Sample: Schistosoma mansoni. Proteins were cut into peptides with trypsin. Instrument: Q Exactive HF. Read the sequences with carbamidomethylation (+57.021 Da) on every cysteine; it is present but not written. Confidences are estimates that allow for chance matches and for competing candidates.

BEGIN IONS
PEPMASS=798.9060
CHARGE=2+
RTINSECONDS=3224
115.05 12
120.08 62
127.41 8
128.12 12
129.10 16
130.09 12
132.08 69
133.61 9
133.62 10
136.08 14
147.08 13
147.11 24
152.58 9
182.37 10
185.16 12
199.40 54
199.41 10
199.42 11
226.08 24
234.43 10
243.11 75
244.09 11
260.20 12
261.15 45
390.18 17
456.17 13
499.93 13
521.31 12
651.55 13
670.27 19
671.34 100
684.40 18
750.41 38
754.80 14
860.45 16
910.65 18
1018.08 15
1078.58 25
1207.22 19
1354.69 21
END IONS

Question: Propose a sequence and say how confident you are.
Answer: NQFESIQTQFINK (prob. 99%)

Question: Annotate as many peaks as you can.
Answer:
* 120.08 = Imm-F
* 129.10 = y(1)-H2O
* 130.09 = y(1)-NH3
* 147.11 = y(1)
* 226.08 = b(2)-NH3
* 243.11 = b(2)
* 261.15 = y(2)
* 390.18 = b(3)
* 521.31 = y(4)
* 750.41 = y(6)
* 860.45 = y(7)-H2O
* 1078.58 = y(9)
* 1354.69 = y(11)

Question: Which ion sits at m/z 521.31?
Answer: Identity of m/z 521.31: y(4) - the last 4 residues (FINK), charge 1+.

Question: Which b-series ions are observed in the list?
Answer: b2 and b3.